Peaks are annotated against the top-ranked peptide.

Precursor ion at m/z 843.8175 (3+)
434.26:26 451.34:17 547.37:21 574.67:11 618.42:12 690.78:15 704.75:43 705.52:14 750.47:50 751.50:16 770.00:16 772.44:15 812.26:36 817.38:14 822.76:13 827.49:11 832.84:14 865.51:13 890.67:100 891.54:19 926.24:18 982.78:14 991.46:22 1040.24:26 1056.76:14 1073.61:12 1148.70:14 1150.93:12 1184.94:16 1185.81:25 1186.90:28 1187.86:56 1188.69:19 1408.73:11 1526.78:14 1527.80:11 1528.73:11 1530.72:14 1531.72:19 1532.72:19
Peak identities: 434.26 (y1-NH3+) | 451.34 (y1+) | 704.75 (y14+++) | 750.47 (y4+) | 751.50 (y4+ isotope) | 770.00 (y8++) | 827.49 (y9++) | 832.84 (b10++) | 865.51 (y5+) | 890.67 (b11++) | 926.24 (b12++) | 982.78 (b13++) | 991.46 (b7+) | 1040.24 (b14++) | 1056.76 (y14++)
Candidate sequences:
1) [+304.2071]-LGGSQEDQIK[+304.2071]N[+0.9840]AIDK[+304.2071] (99%)
PTMs: a TMTpro tag on the N-terminus, a TMTpro tag on K10, deamidation on N11 and a TMTpro tag on K15
Intensity explained: 47%
Cleavages seen: 8 of 14
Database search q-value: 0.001
Protein match: Transaldolase (TALDO1, P37837)
Position in protein: 72-86
Species: Homo sapiens

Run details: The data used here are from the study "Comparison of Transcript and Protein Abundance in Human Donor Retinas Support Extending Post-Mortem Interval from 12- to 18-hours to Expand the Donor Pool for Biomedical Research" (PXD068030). The sample is from Homo sapiens. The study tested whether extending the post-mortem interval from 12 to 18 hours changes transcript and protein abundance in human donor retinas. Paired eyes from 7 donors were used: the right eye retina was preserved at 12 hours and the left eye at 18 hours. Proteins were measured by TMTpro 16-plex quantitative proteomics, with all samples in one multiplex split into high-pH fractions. Sample details: material: retina (macular punch inferior to fovea); mixed in multiplex: post-mortem interval 12 h and 18 h, 7 donors; fraction: high pH fraction 24% acetonitrile. Digested with trypsin. Instrument = Orbitrap Eclipse; fragmentation = CID. Low-resolution MS/MS; allow 0.5 m/z on fragment masses.